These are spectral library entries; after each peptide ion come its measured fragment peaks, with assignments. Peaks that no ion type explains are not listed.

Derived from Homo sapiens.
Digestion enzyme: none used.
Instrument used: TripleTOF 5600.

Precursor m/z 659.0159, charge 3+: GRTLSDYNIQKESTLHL
110.073 / 78% = immonium H
136.074 / 27% = immonium Y
197.105 / 10% = b2-NH3
269.162 / 64% = y2
428.267 / 8% = b4
515.286 / 17% = b5
570.324 / 11% = y5
630.316 / 75% = b6
699.372 / 19% = y6
793.383 / 12% = b7
827.464 / 28% = y7
879.429 / 16% = a8
907.420 / 100% = b8
937.499 / 16% = y8-H2O
955.533 / 8% = y8
992.520 / 24% = a9
1020.510 / 22% = b9
1068.596 / 11% = y9
1120.568 / 14% = a10
1148.574 / 53% = b10
1405.713 / 15% = b12
1575.766 / 11% = b14-H2O
1706.859 / 12% = b15
1843.952 / 23% = b16
Match confidence: 99%

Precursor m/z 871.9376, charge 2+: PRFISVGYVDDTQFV
120.079 / 94% = immonium F
265.158 / 62% = y2
384.209 / 27% = b3-NH3
401.222 / 49% = b3
514.308 / 60% = b4
601.341 / 29% = b5
700.421 / 49% = b6
757.427 / 100% = b7
892.495 / 53% = a8
920.491 / 41% = b8
991.572 / 82% = a9
1019.572 / 27% = b9
1134.600 / 61% = b10
1249.617 / 74% = b11
1450.729 / 78% = a13
1478.722 / 47% = b13
1625.779 / 82% = b14
Match confidence: 99%

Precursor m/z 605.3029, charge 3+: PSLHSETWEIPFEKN
110.072 / 8% = immonium H
120.081 / 9% = immonium F
159.091 / 21% = immonium W
261.153 / 21% = y2
309.147 / 9% = y5-NH3^2+
317.659 / 33% = y5^2+
372.190 / 7% = y3-H2O
390.192 / 8% = y3
407.241 / 7% = a4
435.237 / 7% = b4
502.263 / 21% = internal-PFEK
534.248 / 31% = b9^2+
537.273 / 12% = y4
617.298 / 8% = y5-NH3
634.314 / 100% = y5
651.306 / 6% = b6
734.343 / 13% = b7-H2O
747.406 / 13% = y6
752.359 / 9% = b7
876.438 / 7% = y7
920.417 / 17% = b8-H2O
938.443 / 15% = b8
1049.460 / 15% = b9-H2O
1067.483 / 69% = b9
1162.546 / 6% = b10-H2O
1180.562 / 32% = b10
Match confidence: 99%